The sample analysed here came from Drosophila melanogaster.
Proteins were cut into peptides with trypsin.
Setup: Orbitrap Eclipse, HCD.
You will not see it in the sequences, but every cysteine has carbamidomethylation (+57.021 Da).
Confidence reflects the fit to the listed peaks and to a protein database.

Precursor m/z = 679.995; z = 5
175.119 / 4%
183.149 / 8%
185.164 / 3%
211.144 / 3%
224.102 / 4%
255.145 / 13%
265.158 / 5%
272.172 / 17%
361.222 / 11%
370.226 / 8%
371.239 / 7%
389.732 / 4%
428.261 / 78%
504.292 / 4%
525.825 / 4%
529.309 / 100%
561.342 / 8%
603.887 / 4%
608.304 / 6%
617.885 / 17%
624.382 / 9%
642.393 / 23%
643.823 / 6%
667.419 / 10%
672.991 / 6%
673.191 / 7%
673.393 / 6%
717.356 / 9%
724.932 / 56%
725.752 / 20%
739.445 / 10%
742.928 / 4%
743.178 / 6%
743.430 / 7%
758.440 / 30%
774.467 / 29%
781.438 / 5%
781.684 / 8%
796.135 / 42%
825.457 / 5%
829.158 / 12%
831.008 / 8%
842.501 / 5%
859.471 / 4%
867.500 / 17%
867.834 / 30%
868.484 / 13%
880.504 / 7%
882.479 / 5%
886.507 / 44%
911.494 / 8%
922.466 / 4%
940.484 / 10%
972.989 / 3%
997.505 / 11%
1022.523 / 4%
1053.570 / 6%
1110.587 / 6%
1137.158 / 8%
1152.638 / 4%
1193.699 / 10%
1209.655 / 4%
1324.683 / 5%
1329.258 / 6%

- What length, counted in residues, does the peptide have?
  33 amino acid residues.

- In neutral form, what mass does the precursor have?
  3394.939 Da. Working: subtract the proton mass 1.00728 from the m/z, then multiply by 5.

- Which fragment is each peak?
  y1 175.119
y2 272.172
y3 371.239
y4 428.261
y5 529.309
y5++ 265.158
y6 642.393
y7 739.445
y7++ 370.226
y9 911.494
b11++ 525.825
b12++ 561.342
b13++ 617.885
b14++ 667.419
b15++ 724.932
b16++ 774.467
b17++ 831.008
b22++ 1137.158
b22+++ 758.440
b23++ 1193.699
b23+++ 796.135
b24+++ 829.158
b25+++ 867.500
b26++ 1329.258
b26+++ 886.507
y2-NH3 255.145
y6-H2O 624.382
y7-H2O++ 361.222
y8-H2O++ 389.732
y16-H2O++ 859.471
internal PL-CO 183.149
internal PL 211.144
b25+++ M+1 867.834

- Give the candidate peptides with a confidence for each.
  1. ASAGPLKGRLVAIVDVIDQNRVLVDGPLTGVPR (prob. 0.99)